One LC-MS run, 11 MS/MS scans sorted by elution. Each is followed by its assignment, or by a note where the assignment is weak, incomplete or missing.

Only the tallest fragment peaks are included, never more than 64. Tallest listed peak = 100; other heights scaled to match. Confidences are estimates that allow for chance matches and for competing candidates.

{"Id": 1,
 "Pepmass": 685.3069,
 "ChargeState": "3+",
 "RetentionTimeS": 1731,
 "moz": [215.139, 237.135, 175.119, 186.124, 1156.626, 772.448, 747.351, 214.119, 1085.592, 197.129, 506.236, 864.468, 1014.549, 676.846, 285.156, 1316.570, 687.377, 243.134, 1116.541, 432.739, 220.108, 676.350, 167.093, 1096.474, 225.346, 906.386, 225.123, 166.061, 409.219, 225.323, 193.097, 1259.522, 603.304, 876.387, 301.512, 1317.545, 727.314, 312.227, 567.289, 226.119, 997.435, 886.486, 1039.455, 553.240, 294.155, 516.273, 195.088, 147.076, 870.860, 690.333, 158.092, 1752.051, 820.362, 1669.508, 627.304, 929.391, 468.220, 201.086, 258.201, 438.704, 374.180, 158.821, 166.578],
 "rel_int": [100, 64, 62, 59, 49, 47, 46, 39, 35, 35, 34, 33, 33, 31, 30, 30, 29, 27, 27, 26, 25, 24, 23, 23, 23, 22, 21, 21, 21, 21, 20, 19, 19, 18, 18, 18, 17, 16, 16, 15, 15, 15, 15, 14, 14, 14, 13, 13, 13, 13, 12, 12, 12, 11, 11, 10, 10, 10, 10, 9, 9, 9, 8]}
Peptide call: ELATGEHGYGYEGSSFH(cam)R (likely, 75%)
Assigned peaks:
- 175.119: y1
- 516.273: y3
- 603.304: y4
- 690.333: y5
- 747.351: y6
- 374.180: y6 2+
- 876.387: y7
- 438.704: y7 2+
- 1039.455: y8
- 1096.474: y9
- 1259.522: y10
- 1316.570: y11
- 727.314: y12 2+
- 820.362: y14 2+
- 870.860: y15 2+
- 906.386: y16 2+
- 243.134: b2
- 158.092: y1-NH3
- 225.123: b2-H2O
- 997.435: b10-H2O
- 215.139: a2

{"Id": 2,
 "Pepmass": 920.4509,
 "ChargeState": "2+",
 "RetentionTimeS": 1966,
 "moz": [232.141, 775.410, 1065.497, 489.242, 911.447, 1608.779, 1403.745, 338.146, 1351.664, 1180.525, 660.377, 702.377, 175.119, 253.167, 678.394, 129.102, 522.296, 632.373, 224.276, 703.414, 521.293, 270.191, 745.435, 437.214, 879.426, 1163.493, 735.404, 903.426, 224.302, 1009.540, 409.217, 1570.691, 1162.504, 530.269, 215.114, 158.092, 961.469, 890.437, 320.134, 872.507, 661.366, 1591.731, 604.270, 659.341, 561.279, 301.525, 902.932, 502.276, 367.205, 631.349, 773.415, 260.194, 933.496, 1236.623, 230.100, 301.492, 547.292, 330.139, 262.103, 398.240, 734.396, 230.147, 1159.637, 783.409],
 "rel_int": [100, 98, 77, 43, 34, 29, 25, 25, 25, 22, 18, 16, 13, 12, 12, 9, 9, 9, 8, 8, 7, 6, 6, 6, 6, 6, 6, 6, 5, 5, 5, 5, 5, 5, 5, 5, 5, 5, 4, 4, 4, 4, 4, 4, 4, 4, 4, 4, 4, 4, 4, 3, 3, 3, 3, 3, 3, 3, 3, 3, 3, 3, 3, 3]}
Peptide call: LRNYIN(deam)GEFKDAADGR (probable, 90%)
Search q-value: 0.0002
Taxon: Streptomyces peucetius
Assigned peaks:
- 175.119: y1
- 232.141: y2
- 489.242: y5
- 604.270: y6
- 879.426: y8
- 1065.497: y10
- 1180.525: y11
- 1570.691: y14
- 270.191: b2
- 547.292: b4
- 660.377: b5
- 775.410: b6
- 961.469: b8
- 1236.623: b10
- 1351.664: b11
- 1608.779: b14
- 158.092: y1-NH3
- 215.114: y2-NH3
- 330.139: y3-NH3
- 1162.504: y11-H2O
- 1163.493: y11-NH3
- 253.167: b2-NH3
- 367.205: b3-NH3
- 530.269: b4-NH3
- 1591.731: b14-NH3
- 911.447: precursor-H2O 2+

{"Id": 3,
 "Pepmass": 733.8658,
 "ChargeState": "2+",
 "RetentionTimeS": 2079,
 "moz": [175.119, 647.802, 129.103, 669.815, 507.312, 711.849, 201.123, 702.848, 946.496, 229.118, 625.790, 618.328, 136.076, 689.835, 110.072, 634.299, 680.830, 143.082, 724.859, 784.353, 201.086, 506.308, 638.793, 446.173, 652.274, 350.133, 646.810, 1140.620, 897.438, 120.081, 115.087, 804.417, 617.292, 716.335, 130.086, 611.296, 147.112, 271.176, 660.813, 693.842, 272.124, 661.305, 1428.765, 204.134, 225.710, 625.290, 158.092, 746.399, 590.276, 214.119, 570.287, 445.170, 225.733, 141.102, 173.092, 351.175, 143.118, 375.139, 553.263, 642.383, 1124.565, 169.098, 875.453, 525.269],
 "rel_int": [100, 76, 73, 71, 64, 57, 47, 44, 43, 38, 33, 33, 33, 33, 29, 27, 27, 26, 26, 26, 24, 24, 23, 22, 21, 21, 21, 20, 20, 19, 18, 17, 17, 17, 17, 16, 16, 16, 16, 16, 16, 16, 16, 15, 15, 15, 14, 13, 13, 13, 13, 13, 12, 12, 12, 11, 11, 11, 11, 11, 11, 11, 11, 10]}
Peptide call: YADAVAAGAVEVSSR via the M+1 peak (possible, 50%)
Assigned peaks:
- 175.119: y1
- 804.417: y8
- 875.453: y9
- 946.496: y10
- 350.133: b3
- 158.092: y1-NH3
- 724.859: precursor-NH3 2+
- 136.076: imm Y

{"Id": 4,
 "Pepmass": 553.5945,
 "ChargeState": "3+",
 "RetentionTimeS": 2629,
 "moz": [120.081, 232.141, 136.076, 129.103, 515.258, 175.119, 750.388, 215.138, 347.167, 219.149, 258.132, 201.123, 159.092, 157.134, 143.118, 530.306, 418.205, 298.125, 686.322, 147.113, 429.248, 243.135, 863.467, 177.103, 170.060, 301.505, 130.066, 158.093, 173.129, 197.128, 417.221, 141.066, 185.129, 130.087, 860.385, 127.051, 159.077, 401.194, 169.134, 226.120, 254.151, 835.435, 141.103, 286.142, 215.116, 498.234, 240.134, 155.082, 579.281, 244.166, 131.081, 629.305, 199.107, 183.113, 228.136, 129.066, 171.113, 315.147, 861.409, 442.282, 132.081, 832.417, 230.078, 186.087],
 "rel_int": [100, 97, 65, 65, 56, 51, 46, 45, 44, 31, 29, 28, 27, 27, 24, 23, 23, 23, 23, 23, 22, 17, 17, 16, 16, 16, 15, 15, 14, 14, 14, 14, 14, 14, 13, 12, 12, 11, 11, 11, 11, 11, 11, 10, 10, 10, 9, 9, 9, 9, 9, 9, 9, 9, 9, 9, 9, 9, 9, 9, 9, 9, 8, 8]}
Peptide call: AGGGWQMTALGNPAN(deam)GR (confident, 99%)
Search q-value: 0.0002
Taxon: Streptomyces peucetius
Assigned peaks:
- 175.119: y1
- 232.141: y2
- 347.167: y3
- 418.205: y4
- 515.258: y5
- 258.132: y5 2+
- 629.305: y6
- 686.322: y7
- 129.066: b2
- 186.087: b3
- 215.116: y2-NH3
- 498.234: y5-NH3
- 158.093: a3
- 159.092: imm W

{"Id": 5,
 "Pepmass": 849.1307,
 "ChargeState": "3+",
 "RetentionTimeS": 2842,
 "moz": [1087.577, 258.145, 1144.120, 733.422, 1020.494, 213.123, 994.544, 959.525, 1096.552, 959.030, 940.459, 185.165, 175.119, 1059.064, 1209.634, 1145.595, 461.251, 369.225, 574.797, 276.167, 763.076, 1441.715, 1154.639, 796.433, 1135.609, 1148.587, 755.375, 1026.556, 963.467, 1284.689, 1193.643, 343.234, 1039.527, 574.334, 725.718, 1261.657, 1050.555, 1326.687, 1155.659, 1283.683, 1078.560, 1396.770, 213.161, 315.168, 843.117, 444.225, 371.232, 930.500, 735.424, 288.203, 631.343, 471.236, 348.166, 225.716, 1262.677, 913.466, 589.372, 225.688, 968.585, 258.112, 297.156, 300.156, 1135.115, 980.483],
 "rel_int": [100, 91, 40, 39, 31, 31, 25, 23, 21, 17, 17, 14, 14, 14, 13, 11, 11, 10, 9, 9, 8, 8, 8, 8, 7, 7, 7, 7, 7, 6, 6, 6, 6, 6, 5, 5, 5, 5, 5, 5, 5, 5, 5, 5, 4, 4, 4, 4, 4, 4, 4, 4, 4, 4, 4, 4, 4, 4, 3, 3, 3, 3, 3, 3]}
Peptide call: SAVIGEAGSLRIELKGDDGSTTVLR via the M+1 peak (confident, 99%)
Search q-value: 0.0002
Taxon: Streptomyces peucetius
Assigned peaks:
- 175.119: y1
- 288.203: y2
- 589.372: y5
- 733.422: y7
- 963.467: y9
- 1020.494: y10
- 1148.587: y11
- 574.797: y11 2+
- 1261.657: y12
- 631.343: y12 2+
- 930.500: y17 2+
- 959.030: y18 2+
- 994.544: y19 2+
- 1059.064: y20 2+
- 1087.577: y21 2+
- 1144.120: y22 2+
- 763.076: y22 3+
- 1193.643: y23 2+
- 258.145: b3
- 371.232: b4
- 1154.639: b12
- 1283.683: b13
- 1396.770: b14
- 1050.555: y20-NH3 2+
- 1078.560: y21-H2O 2+
- 1135.115: y22-H2O 2+
- 1135.609: y22-NH3 2+
- 343.234: a4
- 843.117: precursor-NH3 3+
- 185.165: internal VI-CO
- 213.161: internal VI
- 300.156: internal IGE
- 959.525: y18 2+ isotope
- 1284.689: b13 isotope

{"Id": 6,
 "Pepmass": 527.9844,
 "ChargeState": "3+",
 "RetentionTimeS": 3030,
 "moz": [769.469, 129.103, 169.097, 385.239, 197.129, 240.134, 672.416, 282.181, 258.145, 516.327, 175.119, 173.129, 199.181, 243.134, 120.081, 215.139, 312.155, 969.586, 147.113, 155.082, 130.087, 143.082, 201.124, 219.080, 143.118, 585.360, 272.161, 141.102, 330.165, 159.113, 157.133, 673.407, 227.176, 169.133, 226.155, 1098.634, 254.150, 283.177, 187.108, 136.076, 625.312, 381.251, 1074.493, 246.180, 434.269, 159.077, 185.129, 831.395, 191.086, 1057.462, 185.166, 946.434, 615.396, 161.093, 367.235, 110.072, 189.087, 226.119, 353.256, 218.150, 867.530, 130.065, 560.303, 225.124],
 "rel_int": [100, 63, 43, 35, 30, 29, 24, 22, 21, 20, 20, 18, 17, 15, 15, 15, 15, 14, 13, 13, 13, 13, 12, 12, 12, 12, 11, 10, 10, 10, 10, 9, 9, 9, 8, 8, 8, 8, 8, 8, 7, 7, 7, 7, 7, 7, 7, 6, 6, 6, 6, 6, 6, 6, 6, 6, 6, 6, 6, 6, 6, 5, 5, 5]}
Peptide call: VSALLESLPGVGK(cam)VR (likely, 70%)
Assigned peaks:
- 175.119: y1
- 516.327: y4
- 615.396: y5
- 672.416: y6
- 769.469: y7
- 385.239: y7 2+
- 969.586: y9
- 1098.634: y10
- 187.108: b2
- 258.145: b3
- 169.097: b2-H2O
- 240.134: b3-H2O
- 159.113: a2
- 254.150: internal PGV
- 272.161: internal SAL
- 312.155: internal LES-H2O
- 330.165: internal LES
- 367.235: internal LPGV

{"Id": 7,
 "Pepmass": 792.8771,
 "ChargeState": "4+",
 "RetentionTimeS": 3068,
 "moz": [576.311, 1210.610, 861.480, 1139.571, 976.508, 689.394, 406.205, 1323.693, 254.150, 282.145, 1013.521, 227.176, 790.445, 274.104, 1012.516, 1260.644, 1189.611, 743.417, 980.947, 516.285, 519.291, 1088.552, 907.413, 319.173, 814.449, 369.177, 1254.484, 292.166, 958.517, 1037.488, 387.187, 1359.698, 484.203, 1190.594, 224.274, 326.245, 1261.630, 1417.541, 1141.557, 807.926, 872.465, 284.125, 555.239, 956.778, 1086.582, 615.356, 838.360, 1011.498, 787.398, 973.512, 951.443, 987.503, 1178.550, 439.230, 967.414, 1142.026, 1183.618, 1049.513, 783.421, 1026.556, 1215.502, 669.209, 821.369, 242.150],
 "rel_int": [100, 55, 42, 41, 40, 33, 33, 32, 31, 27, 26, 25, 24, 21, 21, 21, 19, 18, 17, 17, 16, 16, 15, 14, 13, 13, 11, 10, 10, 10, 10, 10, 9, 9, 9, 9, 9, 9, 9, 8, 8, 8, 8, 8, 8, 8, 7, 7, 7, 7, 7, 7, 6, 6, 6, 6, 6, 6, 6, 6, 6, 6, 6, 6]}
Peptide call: EAVSDALQAHDEN(deam)GDYKLAYDATLGLSGSR via the M+1 peak (probable, 85%)
Assigned peaks:
- 319.173: y3
- 406.205: y4
- 519.291: y5
- 576.311: y6
- 689.394: y7
- 790.445: y8
- 861.480: y9
- 976.508: y10
- 1139.571: y11
- 1210.610: y12
- 1323.693: y13
- 807.926: y15 2+
- 1142.026: y21 2+
- 956.778: y27 3+
- 387.187: b4
- 282.145: b3-H2O
- 369.177: b4-H2O
- 484.203: b5-H2O
- 555.239: b6-H2O
- 242.150: internal LQ
- 274.104: internal SDA
- 292.166: internal YK

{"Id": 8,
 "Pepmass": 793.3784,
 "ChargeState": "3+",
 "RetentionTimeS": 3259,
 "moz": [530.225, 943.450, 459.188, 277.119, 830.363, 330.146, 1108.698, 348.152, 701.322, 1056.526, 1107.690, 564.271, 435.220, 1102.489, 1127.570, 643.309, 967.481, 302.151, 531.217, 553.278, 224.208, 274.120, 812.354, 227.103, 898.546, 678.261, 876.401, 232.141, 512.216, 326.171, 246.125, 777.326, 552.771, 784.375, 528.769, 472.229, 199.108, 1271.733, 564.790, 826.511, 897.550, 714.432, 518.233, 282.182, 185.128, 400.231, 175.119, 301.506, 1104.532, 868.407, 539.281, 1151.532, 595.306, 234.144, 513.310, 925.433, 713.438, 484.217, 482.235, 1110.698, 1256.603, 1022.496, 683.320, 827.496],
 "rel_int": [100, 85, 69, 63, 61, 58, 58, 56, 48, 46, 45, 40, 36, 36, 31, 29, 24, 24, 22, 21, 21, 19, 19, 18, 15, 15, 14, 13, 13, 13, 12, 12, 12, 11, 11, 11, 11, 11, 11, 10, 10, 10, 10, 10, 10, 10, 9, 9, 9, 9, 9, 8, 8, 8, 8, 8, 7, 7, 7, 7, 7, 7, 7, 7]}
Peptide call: SWLETSGVNSLTPEVVC(cam)GNDGR via the M+1 peak (probable, 90%)
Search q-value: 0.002
Assigned peaks:
- 175.119: y1
- 232.141: y2
- 518.233: y5
- 678.261: y6
- 777.326: y7
- 876.401: y8
- 1102.489: y10
- 274.120: b2
- 330.146: y3-NH3
- 246.125: a2

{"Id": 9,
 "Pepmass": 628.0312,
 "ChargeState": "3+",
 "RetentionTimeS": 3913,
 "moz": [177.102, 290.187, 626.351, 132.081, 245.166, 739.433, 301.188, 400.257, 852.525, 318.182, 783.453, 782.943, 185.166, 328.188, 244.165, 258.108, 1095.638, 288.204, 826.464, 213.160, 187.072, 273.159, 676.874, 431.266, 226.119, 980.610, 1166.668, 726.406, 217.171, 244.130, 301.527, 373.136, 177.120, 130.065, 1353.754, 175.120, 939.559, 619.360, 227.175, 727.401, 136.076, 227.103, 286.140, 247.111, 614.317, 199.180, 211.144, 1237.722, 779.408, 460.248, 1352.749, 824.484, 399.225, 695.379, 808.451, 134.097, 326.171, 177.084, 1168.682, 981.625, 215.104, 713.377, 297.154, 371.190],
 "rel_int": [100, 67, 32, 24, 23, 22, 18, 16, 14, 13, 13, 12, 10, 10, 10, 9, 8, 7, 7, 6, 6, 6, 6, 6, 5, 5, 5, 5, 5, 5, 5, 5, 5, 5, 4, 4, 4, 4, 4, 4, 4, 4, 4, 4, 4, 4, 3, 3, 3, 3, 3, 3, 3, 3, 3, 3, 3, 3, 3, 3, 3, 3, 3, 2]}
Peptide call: (cam)-FILVDAADKILPEVGPK (likely, 65%)
Assigned peaks:
- 244.165: y2
- 301.188: y3
- 400.257: y4
- 626.351: y6
- 739.433: y7
- 852.525: y8
- 980.610: y9
- 1095.638: y10
- 1166.668: y11
- 1237.722: y12
- 619.360: y12 2+
- 1352.749: y13
- 676.874: y13 2+
- 726.406: y14 2+
- 782.943: y15 2+
- 318.182: b2
- 431.266: b3
- 1353.754: b12
- 177.102: a1
- 290.187: a2
- 185.166: internal LV-CO
- 187.072: internal DA
- 199.180: internal IL-CO
- 211.144: internal LP
- 213.160: internal LV
- 215.104: internal VD
- 227.103: internal PE
- 227.175: internal IL
- 244.130: internal DK
- 258.108: internal DAA
- 286.140: internal VDA
- 326.171: internal PEV
- 328.188: internal LVD
- 373.136: internal DAAD
- 399.225: internal LVDA

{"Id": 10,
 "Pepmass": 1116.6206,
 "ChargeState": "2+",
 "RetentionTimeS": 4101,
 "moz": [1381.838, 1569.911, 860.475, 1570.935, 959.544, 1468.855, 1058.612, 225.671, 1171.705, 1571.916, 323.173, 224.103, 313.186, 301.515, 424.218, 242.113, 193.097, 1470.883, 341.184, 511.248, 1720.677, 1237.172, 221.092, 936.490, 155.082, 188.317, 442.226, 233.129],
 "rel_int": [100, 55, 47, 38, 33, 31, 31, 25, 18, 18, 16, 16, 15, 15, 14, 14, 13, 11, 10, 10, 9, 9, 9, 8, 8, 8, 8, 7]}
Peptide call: GYTPGSVTSPLIVVPFALWAR via the M+1 peak (probable, 90%)
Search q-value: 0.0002
Taxon: Streptomyces peucetius
Assigned peaks:
- 860.475: y7
- 959.544: y8
- 1058.612: y9
- 1171.705: y10
- 1381.838: y12
- 1468.855: y13
- 1569.911: y14
- 221.092: b2
- 193.097: a2
- 155.082: internal PG
- 224.103: internal PGS-H2O
- 242.113: internal PGS
- 442.226: internal PGSVT

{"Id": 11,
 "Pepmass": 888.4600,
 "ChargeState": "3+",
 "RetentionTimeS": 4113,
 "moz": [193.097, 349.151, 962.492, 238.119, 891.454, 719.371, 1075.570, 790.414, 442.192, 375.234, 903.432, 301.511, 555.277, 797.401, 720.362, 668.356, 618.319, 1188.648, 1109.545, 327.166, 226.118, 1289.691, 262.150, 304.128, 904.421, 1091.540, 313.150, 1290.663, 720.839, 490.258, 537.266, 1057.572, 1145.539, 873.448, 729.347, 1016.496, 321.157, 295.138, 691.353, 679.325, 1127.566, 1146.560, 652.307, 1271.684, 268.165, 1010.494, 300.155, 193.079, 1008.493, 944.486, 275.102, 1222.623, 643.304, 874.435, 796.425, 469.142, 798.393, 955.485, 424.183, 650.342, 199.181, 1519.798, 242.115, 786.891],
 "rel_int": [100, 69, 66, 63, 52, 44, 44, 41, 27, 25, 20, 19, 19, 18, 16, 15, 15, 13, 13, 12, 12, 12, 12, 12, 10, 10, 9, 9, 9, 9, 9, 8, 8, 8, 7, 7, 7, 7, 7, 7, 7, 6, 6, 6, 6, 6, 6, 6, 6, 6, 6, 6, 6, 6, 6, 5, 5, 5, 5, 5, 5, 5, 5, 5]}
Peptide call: (cam)-YQPQTDLLEGTATLLATATQDLSR (likely, 70%)
Assigned peaks:
- 262.150: y2
- 375.234: y3
- 490.258: y4
- 618.319: y5
- 719.371: y6
- 790.414: y7
- 891.454: y8
- 962.492: y9
- 1075.570: y10
- 1188.648: y11
- 1289.691: y12
- 349.151: b2
- 903.432: b7
- 1016.496: b8
- 1145.539: b9
- 873.448: y8-H2O
- 874.435: y8-NH3
- 944.486: y9-H2O
- 1057.572: y10-H2O
- 1271.684: y12-H2O
- 193.097: a1
- 321.157: a2
- 226.118: internal QP
- 300.155: internal LEG
- 327.166: internal PQT
- 442.192: internal PQTD
- 555.277: internal PQTDL
- 668.356: internal PQTDLL

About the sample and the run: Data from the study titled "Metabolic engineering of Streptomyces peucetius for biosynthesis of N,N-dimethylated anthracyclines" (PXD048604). Source species: Streptomyces peucetius subsp. caesius. The digest was prepared with trypsin. The peptide ions were fragmented by HCD; the mass spectrometer was Q Exactive HF.